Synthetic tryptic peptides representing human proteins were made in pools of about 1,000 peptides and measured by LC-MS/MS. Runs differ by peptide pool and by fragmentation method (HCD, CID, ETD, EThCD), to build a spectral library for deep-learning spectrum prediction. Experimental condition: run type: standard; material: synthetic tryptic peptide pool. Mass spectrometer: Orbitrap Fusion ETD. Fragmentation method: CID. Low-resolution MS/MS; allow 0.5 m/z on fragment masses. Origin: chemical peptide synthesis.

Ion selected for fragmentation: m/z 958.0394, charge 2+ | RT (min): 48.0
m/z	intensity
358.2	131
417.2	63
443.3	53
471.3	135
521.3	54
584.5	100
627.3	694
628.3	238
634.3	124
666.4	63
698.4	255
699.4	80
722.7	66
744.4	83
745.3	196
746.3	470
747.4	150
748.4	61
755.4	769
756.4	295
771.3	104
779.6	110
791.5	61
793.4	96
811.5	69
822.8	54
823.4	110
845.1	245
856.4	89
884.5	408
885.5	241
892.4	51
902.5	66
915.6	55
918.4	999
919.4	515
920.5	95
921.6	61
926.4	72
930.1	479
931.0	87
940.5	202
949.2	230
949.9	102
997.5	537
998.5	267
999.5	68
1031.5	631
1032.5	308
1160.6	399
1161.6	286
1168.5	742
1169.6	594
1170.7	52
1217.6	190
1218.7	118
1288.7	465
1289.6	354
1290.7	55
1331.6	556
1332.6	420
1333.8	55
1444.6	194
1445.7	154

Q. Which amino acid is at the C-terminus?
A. Residue: arginine (R).

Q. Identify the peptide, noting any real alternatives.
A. IIMILYHLYGAPIQNR, firm

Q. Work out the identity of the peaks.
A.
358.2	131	b3
417.2	63	y3
443.3	53	a4
471.3	135	b4
521.3	54	?
584.5	100	b5 or y10²⁺
627.3	694	y5
628.3	238	y5+i
634.3	124	?
666.4	63	y11²⁺
698.4	255	y6
699.4	80	y6+i
722.7	66	y12²⁺
744.4	83	?
745.3	196	?
746.3	470	?
747.4	150	b6
748.4	61	b6+i
755.4	769	y7
756.4	295	y7+i
771.3	104	?
779.6	110	y13²⁺
791.5	61	?
793.4	96	?
811.5	69	?
822.8	54	?
823.4	110	?
845.1	245	y14²⁺
856.4	89	a7
884.5	408	b7
885.5	241	b7+i
892.4	51	?
902.5	66	?
915.6	55	?
918.4	999	y8
919.4	515	y8+i
920.5	95	?
921.6	61	?
926.4	72	?
930.1	479	?
931.0	87	?
940.5	202	?
949.2	230	prec-H2O²⁺
949.9	102	?
997.5	537	b8
998.5	267	b8+i
999.5	68	?
1031.5	631	y9
1032.5	308	y9+i
1160.6	399	b9
1161.6	286	b9+i
1168.5	742	y10
1169.6	594	y10+i
1170.7	52	?
1217.6	190	b10
1218.7	118	b10+i
1288.7	465	b11
1289.6	354	b11+i
1290.7	55	?
1331.6	556	y11
1332.6	420	y11+i
1333.8	55	?
1444.6	194	y12
1445.7	154	y12+i